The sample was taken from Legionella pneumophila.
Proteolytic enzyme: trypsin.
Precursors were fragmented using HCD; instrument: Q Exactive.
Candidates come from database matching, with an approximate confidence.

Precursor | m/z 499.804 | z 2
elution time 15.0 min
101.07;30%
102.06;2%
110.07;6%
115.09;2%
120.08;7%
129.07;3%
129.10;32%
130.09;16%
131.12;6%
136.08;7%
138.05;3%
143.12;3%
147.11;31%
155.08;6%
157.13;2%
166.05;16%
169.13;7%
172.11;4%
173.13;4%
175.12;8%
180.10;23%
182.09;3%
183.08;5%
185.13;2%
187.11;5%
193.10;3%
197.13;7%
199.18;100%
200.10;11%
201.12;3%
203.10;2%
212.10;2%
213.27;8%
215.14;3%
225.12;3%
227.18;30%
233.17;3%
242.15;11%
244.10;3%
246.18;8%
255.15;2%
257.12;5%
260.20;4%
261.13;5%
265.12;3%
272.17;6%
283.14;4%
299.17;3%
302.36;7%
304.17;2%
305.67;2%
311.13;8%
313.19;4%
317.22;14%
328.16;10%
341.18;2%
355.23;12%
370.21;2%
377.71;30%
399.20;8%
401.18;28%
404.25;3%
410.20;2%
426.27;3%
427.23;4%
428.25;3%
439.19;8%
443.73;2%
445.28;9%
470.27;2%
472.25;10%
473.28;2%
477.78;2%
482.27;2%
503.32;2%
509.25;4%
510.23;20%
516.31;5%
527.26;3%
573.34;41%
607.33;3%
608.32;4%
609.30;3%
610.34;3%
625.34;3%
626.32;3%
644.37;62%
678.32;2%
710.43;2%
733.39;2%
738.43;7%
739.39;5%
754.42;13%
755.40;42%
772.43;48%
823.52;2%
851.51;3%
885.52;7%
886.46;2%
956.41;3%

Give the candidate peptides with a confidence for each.
  LLQAGAQAVK (very strong)

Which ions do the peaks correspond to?
y1 at 147.11, y2 at 246.18, y3 at 317.22, y4 at 445.28, y5 at 516.31, y6 at 573.34, y7 at 644.37, y8 at 772.43, y9 at 885.52, b2 at 227.18, b3 at 355.23, b4 at 426.27, y1-H2O at 129.10, y1-NH3 at 130.09, y4-NH3 at 428.25, y8-NH3 at 755.40, a2 at 199.18, int AG at 129.07, int QA-CO at 172.11, int QA at 200.10, int LQ at 242.15, int QAG at 257.12, int QAV at 299.17, int LQA at 313.19, int QAGA at 328.16, int LQAG at 370.21, imm(Q) at 101.07

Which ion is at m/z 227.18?
m/z 227.18 is labelled b2, which refers to the first 2 residues (LL), charge 1+.

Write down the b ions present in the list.
b2, b3 and b4.

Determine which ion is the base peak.
m/z 199.18 is due to a2, that is, the first 2 residues (LL), charge 1+, minus CO.

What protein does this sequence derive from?
3-methyl-2-oxobutanoate hydroxymethyltransferase (panB, Q5ZS58), residues 101 to 110.